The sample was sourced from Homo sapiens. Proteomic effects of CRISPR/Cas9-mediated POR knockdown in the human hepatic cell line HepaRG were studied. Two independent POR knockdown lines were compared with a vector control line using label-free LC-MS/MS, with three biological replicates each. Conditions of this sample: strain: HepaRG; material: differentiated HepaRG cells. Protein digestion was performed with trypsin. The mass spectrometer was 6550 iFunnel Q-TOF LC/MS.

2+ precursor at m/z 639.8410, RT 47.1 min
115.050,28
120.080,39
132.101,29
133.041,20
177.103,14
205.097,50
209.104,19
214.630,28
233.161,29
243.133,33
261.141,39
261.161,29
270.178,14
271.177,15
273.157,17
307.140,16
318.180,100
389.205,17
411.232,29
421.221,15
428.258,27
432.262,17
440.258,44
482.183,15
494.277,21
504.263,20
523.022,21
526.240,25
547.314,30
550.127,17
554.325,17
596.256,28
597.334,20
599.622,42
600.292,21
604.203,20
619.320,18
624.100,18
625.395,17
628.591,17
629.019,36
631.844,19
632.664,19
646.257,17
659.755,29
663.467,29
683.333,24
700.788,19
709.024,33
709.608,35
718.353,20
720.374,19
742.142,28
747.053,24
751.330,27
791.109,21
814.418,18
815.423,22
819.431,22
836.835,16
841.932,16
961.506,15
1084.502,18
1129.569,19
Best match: GFLFGPSLAQEL
Est. probability: 99%
PTMs: none | Formula: C61H91N13O17 | Theoretical neutral mass: 1277.6656 Da | Precursor mass error: +1.5 ppm | Explained intensity: 27% | Bonds covered: 8 of 11 | Source protein: Adenine phosphoribosyltransferase (APRT, P07741) | Location: 68-79 | Precursor neutral mass: 1277.667 Da | Specificity: one end was not made by the enzyme | Stretches of unproven order: G1-F2, G5-P6, S7-L8
Explained peaks: immonium F (120.080), y1 (132.101), a2 (177.103), b2 (205.097), y2-H2O (243.133), y2 (261.141), b3 (318.180), y3 (389.205), b5-H2O (504.263), b6 (619.320), y8 (814.418), b8 (819.431), y9 (961.506), b11-H2O (1129.569)